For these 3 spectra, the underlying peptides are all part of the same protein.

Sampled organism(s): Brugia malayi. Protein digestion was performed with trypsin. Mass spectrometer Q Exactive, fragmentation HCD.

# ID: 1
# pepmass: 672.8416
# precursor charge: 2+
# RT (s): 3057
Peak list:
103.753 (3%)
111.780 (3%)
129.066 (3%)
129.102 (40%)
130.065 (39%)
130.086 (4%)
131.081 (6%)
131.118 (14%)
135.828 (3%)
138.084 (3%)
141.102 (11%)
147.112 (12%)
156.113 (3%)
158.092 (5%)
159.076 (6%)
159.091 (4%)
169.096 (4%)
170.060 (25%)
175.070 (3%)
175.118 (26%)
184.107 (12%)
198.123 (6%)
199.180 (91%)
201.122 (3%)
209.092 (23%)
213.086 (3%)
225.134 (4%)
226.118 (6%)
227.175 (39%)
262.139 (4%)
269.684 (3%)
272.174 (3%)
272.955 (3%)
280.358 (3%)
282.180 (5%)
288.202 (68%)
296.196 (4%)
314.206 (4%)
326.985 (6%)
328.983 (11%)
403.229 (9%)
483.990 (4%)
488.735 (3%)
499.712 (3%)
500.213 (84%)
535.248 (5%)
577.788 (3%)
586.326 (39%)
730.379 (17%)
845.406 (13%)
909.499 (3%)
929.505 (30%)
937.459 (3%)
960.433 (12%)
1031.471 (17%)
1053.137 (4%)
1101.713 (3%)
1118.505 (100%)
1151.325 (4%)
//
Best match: IISADDNNVDLR (0.99)
Marked peaks:
ion	m/z
int(SA-CO)	131.081
y(1)-NH3	158.092
int(SA)	159.076
y(1)	175.118
a(2)	199.180
int(IS)	201.122
b(2)	227.175
y(2)	288.202
b(3)-H2O	296.196
b(3)	314.206
y(3)	403.229
y(6)	730.379
y(7)	845.406
y(8)	960.433
y(9)	1031.471
y(10)	1118.505

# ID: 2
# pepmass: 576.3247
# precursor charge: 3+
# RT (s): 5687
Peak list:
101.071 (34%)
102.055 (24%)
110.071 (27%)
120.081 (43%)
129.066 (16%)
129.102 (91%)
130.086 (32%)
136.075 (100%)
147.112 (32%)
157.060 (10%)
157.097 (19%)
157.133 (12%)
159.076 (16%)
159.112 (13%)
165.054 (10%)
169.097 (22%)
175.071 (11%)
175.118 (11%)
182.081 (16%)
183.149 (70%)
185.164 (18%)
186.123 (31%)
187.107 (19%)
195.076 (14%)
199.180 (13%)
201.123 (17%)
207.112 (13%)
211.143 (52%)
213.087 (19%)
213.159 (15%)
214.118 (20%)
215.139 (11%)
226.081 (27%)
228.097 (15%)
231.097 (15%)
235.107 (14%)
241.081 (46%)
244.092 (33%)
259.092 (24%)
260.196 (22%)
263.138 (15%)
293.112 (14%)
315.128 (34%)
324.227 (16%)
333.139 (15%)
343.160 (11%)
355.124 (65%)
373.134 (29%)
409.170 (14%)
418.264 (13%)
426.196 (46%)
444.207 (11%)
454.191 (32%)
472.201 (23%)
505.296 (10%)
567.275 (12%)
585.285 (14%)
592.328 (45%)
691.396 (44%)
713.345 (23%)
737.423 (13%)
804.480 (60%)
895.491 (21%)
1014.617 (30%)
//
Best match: EENVLQPLLVSSSAIK (0.99)
Marked peaks:
ion	m/z
Imm-Q	101.071
a(1)	102.055
y(1)-H2O	129.102
y(1)-NH3	130.086
y(1)	147.112
y(4)-NH3^2+	201.123
a(2)	231.097
b(2)-H2O	241.081
b(2)	259.092
y(2)	260.196
int(PLL)	324.227
int(SSSA)	333.139
int(ENV)	343.160
b(3)-H2O	355.124
b(3)	373.134
y(4)	418.264
a(4)	444.207
b(4)-H2O	454.191
b(4)	472.201
y(5)	505.296
b(5)-H2O	567.275
b(5)	585.285
y(6)	592.328
y(7)	691.396
b(6)	713.345
y(8)	804.480
y(10)	1014.617

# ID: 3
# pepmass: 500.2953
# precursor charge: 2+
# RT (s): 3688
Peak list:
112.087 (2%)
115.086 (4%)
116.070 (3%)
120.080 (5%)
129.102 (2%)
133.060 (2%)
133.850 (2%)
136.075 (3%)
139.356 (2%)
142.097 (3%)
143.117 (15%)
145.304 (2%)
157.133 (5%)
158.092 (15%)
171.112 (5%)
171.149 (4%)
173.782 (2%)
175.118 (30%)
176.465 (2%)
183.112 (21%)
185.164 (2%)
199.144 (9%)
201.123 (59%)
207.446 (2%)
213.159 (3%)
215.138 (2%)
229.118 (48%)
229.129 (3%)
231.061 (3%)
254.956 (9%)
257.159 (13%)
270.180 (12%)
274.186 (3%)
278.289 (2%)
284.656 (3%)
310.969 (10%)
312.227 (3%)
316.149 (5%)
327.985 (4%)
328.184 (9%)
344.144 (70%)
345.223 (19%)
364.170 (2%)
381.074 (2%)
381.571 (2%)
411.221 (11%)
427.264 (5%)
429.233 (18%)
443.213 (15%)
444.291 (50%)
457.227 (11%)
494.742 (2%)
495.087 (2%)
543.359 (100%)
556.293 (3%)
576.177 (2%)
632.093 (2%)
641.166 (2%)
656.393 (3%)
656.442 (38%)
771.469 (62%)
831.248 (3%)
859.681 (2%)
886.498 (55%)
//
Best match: IDDIVVAVR (0.99)
Marked peaks:
ion	m/z
Imm-R-NH3	112.087
int(VA-CO)	143.117
y(1)-NH3	158.092
int(VA)	171.112
int(VV-CO)	171.149
y(1)	175.118
int(IV-CO)	185.164
int(VV)	199.144
a(2)	201.123
int(IV)	213.159
b(2)	229.118
int(DD)	231.061
y(2)-NH3	257.159
int(VVA)	270.180
y(2)	274.186
int(IVV)	312.227
a(3)	316.149
int(DIV)	328.184
b(3)	344.144
y(3)	345.223
y(4)-NH3	427.264
a(4)	429.233
int(DDIV)	443.213
y(4)	444.291
b(4)	457.227
y(5)	543.359
b(5)	556.293
y(6)	656.442
y(7)	771.469
y(8)	886.498

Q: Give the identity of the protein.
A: T-complex protein 1 subunit delta (Bma-cct-4, A0A1I9G4C8).

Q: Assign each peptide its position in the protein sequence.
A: IISADDNNVDLR (190-201), EENVLQPLLVSSSAIK (501-516), IDDIVVAVR (528-536).

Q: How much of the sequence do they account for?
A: Coverage = 37/536 residues = 7%.